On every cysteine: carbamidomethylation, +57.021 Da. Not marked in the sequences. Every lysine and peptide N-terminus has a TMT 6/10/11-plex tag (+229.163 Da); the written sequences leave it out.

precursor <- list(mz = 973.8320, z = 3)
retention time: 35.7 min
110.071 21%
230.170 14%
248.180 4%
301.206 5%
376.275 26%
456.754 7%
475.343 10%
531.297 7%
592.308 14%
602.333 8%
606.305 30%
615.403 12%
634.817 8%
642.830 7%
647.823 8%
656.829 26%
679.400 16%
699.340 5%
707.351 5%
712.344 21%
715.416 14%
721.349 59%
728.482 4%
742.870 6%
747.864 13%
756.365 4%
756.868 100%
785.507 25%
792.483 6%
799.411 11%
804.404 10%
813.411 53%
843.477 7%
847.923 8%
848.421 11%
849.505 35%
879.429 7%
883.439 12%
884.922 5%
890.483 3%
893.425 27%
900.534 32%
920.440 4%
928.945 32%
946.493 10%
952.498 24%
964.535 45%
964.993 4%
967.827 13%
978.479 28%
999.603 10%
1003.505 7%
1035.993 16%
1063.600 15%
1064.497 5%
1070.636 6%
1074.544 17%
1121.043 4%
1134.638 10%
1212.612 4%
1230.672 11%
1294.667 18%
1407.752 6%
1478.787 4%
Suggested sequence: ATEAIQCAHTEAICAVN[+0.9840]GIGM[+15.9949]VK
ID confidence: 0.99
Modified residues: deamidation on N17 and oxidation on M21; Molecular formula: C117[13C]8H209N31[15N]2O40S3; Error: +1.2 ppm; Matched intensity: 86%; Protein: ATP-dependent 6-phosphofructokinase (DQK91_12980, A0A6P1ZFX2); Organism: Oceanidesulfovibrio marinus
Peak labels: y1 (376.28) | y2 (475.34) | y4 (679.40) | y5 (792.48) | y6 (849.51) | y7 (964.54) | y8 (1063.60) | y9 (1134.64) | y10 (1294.67) | y11 (1407.75) | y12 (1478.79) | b1 (301.21) | b3 (531.30) | b4 (602.33) | b5 (715.42) | b6 (843.48) | b7 (1003.51) | b8 (1074.54) | b9++ (606.31) | b10++ (656.83) | b11++ (721.35) | b12++ (756.87) | b13++ (813.41) | b14++ (893.43) | b15++ (928.95) | b16++ (978.48) | b17++ (1035.99) | b18++ (1064.50) | b19++ (1121.04) | y4-CH4SO (615.40) | y5-CH4SO (728.48) | y6-CH4SO (785.51) | y7-CH4SO (900.53) | y8-CH4SO (999.60) | y9-CH4SO (1070.64) | y10-CH4SO (1230.67) | b10-H2O++ (647.82) | b11-H2O++ (712.34) | b12-H2O++ (747.86) | b13-H2O++ (804.40) | precursor-CH4SO+++ (952.50) | precursor-H2O+++ (967.83) | imm(H) (110.07) | cleaved tag (230.17)

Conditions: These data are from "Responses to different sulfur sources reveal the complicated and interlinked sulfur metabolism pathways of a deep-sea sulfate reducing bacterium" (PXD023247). Sample organism: Oceanidesulfovibrio marinus. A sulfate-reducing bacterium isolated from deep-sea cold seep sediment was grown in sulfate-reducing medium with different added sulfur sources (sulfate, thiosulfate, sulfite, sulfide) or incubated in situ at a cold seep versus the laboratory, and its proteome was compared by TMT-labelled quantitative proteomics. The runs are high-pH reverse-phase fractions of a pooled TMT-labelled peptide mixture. Recorded for this sample: run type: fraction series; strain: CS1; material: cells. Peptides were produced with trypsin as the protease. Fragment spectra were generated by HCD and measured on Q Exactive Plus.